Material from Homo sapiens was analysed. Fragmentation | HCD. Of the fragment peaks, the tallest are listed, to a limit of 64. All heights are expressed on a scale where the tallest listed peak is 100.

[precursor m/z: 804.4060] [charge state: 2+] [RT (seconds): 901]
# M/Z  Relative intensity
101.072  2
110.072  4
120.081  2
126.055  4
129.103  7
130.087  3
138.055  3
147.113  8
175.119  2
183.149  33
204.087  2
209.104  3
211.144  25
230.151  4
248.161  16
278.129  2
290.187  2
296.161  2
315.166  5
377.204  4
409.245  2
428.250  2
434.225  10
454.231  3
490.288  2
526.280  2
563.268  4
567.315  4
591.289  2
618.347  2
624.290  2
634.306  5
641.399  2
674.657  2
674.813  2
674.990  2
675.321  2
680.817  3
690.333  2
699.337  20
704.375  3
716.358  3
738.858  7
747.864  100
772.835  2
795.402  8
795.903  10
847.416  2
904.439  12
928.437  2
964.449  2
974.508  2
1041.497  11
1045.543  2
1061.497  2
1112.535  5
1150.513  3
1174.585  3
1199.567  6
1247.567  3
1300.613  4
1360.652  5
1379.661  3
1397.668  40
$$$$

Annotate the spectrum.
immonium H: 110.072
y1-H2O+: 129.103
y1-NH3+: 130.087
y1+: 147.113
a2+: 183.149
int(AH): 209.104
b2+: 211.144
y2-H2O+: 230.151
y2+: 248.161
b3-H2O+: 290.187
int(PPT): 296.161
y3+: 377.204
b4+: 409.245
y4+: 434.225
int(PPTSA): 454.231
y5+: 563.268
b6+: 567.315
int(PPTSAH): 591.289
y6+: 634.306
y14-H2O++: 690.333
y14++: 699.337
b7+: 704.375
y15-H2O++: 738.858
y15++: 747.864
p-H2O++: 795.402
p-H2O++ iso1: 795.903
y8+: 847.416
y9+: 904.439
b10+: 974.508
y10+: 1041.497
b11+: 1045.543
y11+: 1112.535
b12+: 1174.585
y12+: 1199.567
y13+: 1300.613
b14+: 1360.652
y14-H2O+: 1379.661
y14+: 1397.668

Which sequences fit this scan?
LPPTSAHGNVAEGETK
Probability correct: 99%
Competing matches: -

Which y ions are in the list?
y1, y2, y3, y4, y5, y6, y8, y9, y10, y11, y12, y13, y14 and y15.